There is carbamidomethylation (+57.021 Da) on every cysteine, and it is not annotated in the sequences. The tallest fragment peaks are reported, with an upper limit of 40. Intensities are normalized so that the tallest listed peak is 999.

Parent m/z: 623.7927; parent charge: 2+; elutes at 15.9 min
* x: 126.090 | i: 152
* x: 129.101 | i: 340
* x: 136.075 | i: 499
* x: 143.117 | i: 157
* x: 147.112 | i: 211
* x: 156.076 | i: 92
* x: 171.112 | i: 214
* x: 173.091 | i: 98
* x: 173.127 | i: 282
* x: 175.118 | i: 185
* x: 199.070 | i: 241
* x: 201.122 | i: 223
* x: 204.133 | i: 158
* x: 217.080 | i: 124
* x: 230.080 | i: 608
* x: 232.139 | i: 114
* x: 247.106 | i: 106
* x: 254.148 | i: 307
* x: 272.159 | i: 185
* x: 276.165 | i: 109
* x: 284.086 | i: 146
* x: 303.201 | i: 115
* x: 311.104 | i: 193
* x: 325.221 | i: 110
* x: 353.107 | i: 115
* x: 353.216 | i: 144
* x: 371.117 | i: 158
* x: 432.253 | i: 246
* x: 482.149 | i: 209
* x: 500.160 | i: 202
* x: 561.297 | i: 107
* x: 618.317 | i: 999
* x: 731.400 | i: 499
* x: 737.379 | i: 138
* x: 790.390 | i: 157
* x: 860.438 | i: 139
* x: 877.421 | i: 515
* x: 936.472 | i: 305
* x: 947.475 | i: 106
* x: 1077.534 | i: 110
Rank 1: YM[Oxidation]AQGAVEYAK (high)
Theoretical neutral mass: 1245.5700 Da
Share of listed intensity explained: 22%
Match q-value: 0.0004
Precursor neutral mass: 1245.571 Da
Ion assignments:
  147.112 y(1)
  737.379 y(7)
  936.472 y(9)
  311.104 b(2)
  129.101 y(1)-H2O
  201.122 y(2)-NH3
  247.106 b(2)-CH4SO
  136.075 imm. Y

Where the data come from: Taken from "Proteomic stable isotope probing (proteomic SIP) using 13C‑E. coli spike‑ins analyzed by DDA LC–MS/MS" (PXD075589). Benchmarking of proteomic stable isotope probing: peptides from E. coli grown with defined 13C enrichment (2%, 5%, 50%) were spiked into mouse fecal microbiome peptides at 10:1 or 100:1 ratios, in triplicate. The aim was to assess detection and atom% quantification of labeled peptides in a complex community background. Conditions of this sample: organism: mouse gut microbiome with Escherichia coli spike-in; material: feces peptides spiked with E. coli peptides; treatment: 13C-labeled E. coli peptide spike-in; dose: 50 atom% 13C. Proteins were cut into peptides with trypsin. Which instrument and fragmentation? Orbitrap Fusion and HCD.